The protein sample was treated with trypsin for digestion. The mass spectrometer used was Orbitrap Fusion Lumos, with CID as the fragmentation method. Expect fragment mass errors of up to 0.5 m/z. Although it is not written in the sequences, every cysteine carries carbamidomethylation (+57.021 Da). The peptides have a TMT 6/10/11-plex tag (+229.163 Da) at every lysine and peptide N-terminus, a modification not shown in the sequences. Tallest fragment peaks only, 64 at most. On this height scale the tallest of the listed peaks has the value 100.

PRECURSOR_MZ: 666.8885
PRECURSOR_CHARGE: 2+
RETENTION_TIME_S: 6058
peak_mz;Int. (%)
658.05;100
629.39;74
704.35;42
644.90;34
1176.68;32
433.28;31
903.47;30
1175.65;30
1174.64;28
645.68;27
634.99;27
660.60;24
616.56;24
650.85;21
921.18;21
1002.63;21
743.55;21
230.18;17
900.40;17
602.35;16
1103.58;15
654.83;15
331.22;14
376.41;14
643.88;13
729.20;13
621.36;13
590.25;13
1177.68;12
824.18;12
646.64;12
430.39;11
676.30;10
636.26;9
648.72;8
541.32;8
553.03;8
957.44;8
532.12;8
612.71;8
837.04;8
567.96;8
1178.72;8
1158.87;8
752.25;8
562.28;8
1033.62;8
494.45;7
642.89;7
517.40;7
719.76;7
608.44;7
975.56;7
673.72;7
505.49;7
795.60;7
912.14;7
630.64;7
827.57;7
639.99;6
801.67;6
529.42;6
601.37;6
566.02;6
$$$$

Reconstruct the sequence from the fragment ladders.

The neutral mass is 1331.762 Da for the 2+ precursor at m/z 666.8885.

We read the y series from the C-terminus, starting from water plus a proton (19.018):
y1 376.41: +357.39 = K(+229.16)
y2 433.28: +56.87 = G
y4 629.39: +196.11 = perhaps P + V (order unknown)
y5 743.55: +114.16 = N
y6 903.47: +159.92 = C(+57.02)
y7 1002.63: +99.16 = V
The whole peptide (MH+) lies 330.14 above the last y ion, matching T with the terminal +229.16

b ions read from the N-terminal end; the starting point is a proton (1.007):
b1 331.22: +330.21 = T with the terminal +229.16
b2 430.39: +99.17 = V
b3 590.25: +159.86 = C(+57.02)
b4 704.35: +114.10 = N
b6 900.40: +196.05 = perhaps P + V (order unknown)
b7 957.44: +57.04 = G
Taking water and the last b ion from MH+ leaves 357.32 = K(+229.16)

Together the steps give TVCN<196.05>GK, with each open stretch written as its mass.

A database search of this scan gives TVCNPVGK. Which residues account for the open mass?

The gap of 196.05 is PV, calculated 196.121.
Its calculated mass is 1331.764 Da, and the precursor gives 1331.762.

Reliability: high
Peak labels: y1 +K at 376.41; y2 +G at 433.28; y4 +PV at 629.39; y5 +N at 743.55; y6 +C at 903.47; y7 +V at 1002.63; b1 +T at 331.22; b2 +V at 430.39; b3 +C at 590.25; b4 +N at 704.35; b6 +PV at 900.40; b7 +G at 957.44; a3 at 562.28; p-H2O 2+ at 658.05